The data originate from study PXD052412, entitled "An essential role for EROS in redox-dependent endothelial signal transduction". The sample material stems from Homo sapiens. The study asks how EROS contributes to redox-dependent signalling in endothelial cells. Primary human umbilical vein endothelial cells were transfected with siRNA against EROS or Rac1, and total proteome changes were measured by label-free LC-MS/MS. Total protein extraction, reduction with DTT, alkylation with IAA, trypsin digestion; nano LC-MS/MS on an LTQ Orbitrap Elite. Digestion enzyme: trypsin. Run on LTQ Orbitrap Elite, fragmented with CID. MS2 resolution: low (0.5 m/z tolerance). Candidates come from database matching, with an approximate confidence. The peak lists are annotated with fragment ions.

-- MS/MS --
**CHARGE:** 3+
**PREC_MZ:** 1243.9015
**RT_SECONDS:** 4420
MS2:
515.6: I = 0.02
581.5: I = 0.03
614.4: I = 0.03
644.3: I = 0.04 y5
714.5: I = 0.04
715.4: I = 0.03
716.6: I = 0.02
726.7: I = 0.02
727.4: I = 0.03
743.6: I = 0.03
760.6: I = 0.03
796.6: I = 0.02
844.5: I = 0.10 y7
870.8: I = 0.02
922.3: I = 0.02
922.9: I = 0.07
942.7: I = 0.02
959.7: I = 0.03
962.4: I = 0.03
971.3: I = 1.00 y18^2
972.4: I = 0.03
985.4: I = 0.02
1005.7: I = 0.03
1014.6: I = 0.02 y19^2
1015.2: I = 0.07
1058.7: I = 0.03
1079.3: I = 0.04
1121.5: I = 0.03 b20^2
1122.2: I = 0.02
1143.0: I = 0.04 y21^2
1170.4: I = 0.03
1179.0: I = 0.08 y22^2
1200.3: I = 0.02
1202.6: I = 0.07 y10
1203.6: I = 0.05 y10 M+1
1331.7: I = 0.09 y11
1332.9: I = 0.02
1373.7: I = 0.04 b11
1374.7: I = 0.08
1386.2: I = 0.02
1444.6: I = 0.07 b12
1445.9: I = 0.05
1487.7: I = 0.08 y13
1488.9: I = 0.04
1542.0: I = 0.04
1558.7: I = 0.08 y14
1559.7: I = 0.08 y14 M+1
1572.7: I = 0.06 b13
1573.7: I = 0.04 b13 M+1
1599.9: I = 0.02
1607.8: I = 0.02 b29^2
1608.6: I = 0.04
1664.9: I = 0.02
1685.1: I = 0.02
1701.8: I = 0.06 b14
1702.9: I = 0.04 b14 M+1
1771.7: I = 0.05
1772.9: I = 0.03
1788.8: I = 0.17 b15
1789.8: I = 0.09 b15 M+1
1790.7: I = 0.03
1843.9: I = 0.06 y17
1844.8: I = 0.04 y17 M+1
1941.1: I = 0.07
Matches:
* WEDTVEKDQELAQESPPGMAGVENEDEAELNLR selected as M+1	likely
Observed mass: 3728.683 Da (M+1 peak)